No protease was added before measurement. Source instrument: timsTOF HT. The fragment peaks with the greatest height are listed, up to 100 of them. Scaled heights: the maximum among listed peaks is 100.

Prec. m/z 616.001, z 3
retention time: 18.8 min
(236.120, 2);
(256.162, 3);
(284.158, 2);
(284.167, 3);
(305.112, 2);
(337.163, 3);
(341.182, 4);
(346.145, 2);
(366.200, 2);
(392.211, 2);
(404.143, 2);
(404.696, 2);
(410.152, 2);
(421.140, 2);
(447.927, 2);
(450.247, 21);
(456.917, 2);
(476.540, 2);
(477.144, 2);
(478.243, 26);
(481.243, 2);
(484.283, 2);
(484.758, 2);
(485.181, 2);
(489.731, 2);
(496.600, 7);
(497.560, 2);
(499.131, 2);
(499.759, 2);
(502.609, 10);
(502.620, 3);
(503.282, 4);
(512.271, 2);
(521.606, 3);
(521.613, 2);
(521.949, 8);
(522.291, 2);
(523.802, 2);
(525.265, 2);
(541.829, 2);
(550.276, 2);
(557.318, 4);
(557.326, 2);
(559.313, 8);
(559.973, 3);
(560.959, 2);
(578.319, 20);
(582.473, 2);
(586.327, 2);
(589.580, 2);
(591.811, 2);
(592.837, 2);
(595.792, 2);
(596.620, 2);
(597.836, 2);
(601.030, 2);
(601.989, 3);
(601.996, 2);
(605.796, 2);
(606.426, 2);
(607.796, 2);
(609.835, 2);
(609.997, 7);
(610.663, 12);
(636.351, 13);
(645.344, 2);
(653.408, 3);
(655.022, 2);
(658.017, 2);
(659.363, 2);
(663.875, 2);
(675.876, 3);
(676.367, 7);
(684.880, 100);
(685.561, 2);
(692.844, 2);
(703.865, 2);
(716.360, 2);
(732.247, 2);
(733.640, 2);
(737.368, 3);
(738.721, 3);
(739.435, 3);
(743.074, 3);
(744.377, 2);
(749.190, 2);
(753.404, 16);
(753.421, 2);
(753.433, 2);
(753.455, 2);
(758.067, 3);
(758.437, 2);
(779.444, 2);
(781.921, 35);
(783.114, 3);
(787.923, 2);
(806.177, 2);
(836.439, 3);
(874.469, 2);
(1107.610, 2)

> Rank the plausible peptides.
{"[+42.0106]-AGLGHPSAFGRATHAVVR": "99%"}

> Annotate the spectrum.
753.433 = y7, 557.318 = y10^2, 592.837 = y11^2, 636.351 = y12^2, 684.880 = y13^2, 753.404 = y14^2, 781.921 = y15^2, 521.613 = y15^3, 559.313 = y16^3, 578.319 = y17^3, 284.158 = b3, 341.182 = b4, 478.243 = b5, 737.368 = b15^2, 836.439 = b17^2, 675.876 = y13-18^2, 676.367 = y13-17^2, 692.844 = b14-18^2, 256.162 = a3, 450.247 = a5, 609.997 = precursor-18^3